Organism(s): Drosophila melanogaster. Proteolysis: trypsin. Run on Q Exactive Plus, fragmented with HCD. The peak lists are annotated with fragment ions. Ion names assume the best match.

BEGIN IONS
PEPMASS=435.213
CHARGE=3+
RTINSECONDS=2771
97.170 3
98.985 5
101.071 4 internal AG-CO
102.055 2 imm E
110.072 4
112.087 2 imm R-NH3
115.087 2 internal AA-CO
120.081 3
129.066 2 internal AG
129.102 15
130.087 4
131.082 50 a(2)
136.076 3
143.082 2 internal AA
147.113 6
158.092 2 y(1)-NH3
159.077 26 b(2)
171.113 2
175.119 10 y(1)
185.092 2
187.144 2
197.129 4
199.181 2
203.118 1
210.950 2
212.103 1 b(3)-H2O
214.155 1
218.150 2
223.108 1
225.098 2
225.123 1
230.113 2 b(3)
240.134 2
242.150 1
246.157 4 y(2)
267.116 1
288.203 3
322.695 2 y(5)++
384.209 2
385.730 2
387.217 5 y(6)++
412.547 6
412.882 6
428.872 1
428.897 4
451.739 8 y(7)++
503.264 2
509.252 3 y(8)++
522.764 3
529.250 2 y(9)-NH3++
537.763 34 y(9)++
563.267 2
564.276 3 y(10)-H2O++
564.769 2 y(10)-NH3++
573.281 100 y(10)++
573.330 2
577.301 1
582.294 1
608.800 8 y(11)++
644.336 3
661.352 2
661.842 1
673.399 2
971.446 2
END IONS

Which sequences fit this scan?
  SAAGDEERELAR: confident

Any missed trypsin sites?
1 found, after R8.

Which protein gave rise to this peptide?
Splicing factor 3B subunit 3 (Sf3b3, Q9W0M7), residues 834 to 845.